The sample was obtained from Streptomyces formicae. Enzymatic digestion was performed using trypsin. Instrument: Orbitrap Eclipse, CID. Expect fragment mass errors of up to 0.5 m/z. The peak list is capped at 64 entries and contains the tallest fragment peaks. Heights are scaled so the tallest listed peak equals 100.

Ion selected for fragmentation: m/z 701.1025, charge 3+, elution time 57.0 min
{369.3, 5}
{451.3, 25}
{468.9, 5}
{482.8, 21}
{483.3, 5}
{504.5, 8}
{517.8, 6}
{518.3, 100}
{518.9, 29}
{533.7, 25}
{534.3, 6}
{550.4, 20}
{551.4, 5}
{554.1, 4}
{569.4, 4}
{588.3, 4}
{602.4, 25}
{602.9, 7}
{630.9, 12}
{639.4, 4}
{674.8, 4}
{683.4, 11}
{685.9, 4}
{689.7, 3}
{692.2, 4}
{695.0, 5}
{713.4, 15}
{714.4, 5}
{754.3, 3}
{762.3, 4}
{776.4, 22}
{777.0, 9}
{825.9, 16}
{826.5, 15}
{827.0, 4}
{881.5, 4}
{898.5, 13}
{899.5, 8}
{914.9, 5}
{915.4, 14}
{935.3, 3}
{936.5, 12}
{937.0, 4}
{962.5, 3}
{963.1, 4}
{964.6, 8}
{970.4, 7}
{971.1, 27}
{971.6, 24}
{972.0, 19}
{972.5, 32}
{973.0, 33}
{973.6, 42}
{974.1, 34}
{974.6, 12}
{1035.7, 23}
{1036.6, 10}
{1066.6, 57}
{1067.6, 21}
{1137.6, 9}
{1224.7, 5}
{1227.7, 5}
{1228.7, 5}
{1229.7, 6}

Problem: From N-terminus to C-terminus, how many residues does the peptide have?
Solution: Residue count: 11.

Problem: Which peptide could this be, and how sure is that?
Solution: (+304.21)-K(+304.21)NLAPAGQYVK(+304.21), probability 0.99

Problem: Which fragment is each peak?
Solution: 369.3 b(1)^2, 451.3 y(1), 482.8 b(3)^2, 518.3 b(4)^2, 533.7 y(7)^2, 550.4 y(2), 551.4 y(2) iso1, 569.4 y(8)^2, 602.4 b(6)^2, 630.9 b(7)^2, 683.4 y(10)^2, 685.9 b(8)-H2O^2, 713.4 y(3), 714.4 y(3) iso1, 776.4 b(9)^2, 825.9 b(10)^2, 898.5 y(5), 899.5 y(5) iso1, 964.6 b(3), 1035.7 b(4), 1036.6 b(4) iso1, 1066.6 y(7), 1067.6 y(7) iso1, 1137.6 y(8)

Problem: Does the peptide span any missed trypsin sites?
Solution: Missed sites: 1, after K1.

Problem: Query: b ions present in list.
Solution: b1, b3, b4, b6, b7, b9 and b10.

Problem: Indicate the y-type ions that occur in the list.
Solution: y1, y2, y3, y5, y7, y8 and y10.

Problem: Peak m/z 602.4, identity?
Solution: mz=602.4; ion=b(6)^2; description=the first 6 residues (KNLAPA), charge 2+